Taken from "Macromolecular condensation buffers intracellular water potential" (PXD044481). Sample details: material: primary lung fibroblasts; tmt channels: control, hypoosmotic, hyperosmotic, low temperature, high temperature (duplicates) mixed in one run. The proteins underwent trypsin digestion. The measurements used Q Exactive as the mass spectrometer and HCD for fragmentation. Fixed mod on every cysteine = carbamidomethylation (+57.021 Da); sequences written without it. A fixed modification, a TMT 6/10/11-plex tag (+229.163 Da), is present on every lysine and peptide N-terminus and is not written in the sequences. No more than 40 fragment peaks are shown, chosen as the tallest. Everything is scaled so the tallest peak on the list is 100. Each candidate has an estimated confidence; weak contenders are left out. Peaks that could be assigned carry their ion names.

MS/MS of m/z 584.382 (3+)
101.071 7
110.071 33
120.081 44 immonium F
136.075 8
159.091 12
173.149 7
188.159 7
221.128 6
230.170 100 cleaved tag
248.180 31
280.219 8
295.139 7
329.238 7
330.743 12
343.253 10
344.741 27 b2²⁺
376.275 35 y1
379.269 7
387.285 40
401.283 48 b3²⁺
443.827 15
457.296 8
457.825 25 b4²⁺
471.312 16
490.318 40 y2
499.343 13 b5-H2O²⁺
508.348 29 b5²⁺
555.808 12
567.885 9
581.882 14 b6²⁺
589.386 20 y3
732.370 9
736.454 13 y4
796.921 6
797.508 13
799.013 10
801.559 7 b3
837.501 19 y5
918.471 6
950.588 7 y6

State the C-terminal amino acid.
Lysine [K].

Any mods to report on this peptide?
No modifications to list.

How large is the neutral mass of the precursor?
By the relation M = (m/z − 1.00728) × 3, M is 1750.124 Da.

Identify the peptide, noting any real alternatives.
- KTLITFVNK | confident

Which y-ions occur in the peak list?
y1, y2, y3, y4, y5 and y6.

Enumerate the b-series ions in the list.
b2, b3, b4, b5 and b6.

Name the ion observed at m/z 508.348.
m/z 508.348: b5²⁺, the first 5 residues (KTLIT), charge 2+.